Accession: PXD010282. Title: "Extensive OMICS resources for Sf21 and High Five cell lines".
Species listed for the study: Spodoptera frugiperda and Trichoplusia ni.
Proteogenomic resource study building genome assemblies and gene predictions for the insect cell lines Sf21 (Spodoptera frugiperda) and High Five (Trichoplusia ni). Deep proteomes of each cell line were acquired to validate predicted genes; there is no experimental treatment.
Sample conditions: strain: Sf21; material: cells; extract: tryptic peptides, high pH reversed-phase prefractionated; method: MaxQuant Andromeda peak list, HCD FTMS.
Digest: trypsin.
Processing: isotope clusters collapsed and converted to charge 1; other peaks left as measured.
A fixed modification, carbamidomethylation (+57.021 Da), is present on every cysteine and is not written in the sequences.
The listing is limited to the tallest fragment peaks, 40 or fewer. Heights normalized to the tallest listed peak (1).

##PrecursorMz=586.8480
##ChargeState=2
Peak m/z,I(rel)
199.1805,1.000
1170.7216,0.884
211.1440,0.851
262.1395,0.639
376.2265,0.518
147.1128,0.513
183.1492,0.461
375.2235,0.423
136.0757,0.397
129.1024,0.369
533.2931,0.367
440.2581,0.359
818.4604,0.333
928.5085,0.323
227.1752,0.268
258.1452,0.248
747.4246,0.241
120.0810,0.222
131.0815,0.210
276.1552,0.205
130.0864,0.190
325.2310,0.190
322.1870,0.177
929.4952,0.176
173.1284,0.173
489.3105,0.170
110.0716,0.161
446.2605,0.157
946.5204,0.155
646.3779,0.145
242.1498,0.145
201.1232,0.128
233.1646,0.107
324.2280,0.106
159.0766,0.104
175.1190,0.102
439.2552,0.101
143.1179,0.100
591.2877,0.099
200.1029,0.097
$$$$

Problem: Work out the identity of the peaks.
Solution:
mz,ion
147.1128,y1 +K
276.1552,y2 +E
375.2235,y3 +V
446.2605,y4 +A
533.2931,y5 +S
646.3779,y6 +L
747.4246,y7 +T
818.4604,y8 +A
946.5204,y9 +Q
227.1752,b2 +LL
129.1024,y1-H2O
130.0864,y1-NH3
258.1452,y2-H2O
928.5085,y9-H2O
929.4952,y9-NH3
199.1805,a2
131.0815,SA-CO internal
159.0766,SA internal
173.1284,LS-CO internal
200.1029,QA internal
201.1232,LS internal
242.1498,LQ internal

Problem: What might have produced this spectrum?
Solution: LLQATLSAVEK
Confidence in the match: near certain
Other candidates: n/a

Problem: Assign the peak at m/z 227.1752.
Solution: That peak, m/z 227.1752, is b2: the first 2 residues (LL), charge 1+.